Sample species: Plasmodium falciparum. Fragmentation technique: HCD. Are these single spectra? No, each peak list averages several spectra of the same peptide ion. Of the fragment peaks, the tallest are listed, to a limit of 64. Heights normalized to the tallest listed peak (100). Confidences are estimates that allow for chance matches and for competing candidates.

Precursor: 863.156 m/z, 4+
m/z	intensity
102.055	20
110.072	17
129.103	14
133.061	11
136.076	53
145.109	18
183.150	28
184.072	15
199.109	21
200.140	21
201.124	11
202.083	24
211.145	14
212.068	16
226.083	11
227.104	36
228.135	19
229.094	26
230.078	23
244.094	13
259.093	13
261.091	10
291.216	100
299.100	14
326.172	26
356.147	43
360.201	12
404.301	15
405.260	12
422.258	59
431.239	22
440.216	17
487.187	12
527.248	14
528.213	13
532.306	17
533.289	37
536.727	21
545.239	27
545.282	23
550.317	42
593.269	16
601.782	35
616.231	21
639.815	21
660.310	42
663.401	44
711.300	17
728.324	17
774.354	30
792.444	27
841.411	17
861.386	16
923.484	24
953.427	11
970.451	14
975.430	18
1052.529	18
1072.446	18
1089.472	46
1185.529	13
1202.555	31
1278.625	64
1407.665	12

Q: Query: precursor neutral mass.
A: Multiplying (m/z − 1.00728) by 4 gives a neutral mass of 3448.595 Da.

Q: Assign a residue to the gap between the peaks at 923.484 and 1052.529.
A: Subtraction gives 129.045, which matches the residue mass of glutamate (E) (129.043).

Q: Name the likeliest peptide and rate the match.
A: [+144.1021]-TNANDNSNNLPIDNSSNIEPEEMEIQMK[+144.1021]
Est. probability: 0.99
Close rivals: none found

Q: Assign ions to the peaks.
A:
  291.216 y1
  422.258 y2
  550.317 y3
  663.401 y4
  792.444 y5
  923.484 y6
  1052.529 y7
  1278.625 y9
  639.815 y9++
  1407.665 y10
  360.201 b2
  431.239 b3
  545.282 b4
  660.310 b5
  774.354 b6
  861.386 b7
  975.430 b8
  1089.472 b9
  1202.555 b10
  532.306 y3-H2O
  533.289 y3-NH3
  1072.446 b9-NH3
  1185.529 b10-NH3
  183.150 int. LP-CO
  184.072 int. NS-H2O
  199.109 int. EP-CO
  200.140 int. NL-CO
  202.083 int. NS
  211.145 int. LP
  227.104 int. EP
  228.135 int. NL
  229.094 int. NN
  230.078 int. ND
  259.093 int. EE
  261.091 int. EM
  326.172 int. PID
  356.147 int. EPE
  440.216 int. PIDN
  487.187 int. PEEM
  527.248 int. PIDNS
  616.231 int. PEEME
  102.055 immonium E
  145.109 intact tag

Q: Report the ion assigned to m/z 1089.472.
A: The peak at m/z 1089.472 is assigned to b9, which represents the first 9 residues (TNANDNSNN), charge 1+.

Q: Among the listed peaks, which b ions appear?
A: b2, b3, b4, b5, b6, b7, b8, b9 and b10.

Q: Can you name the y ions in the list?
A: y1, y2, y3, y4, y5, y6, y7, y9 and y10.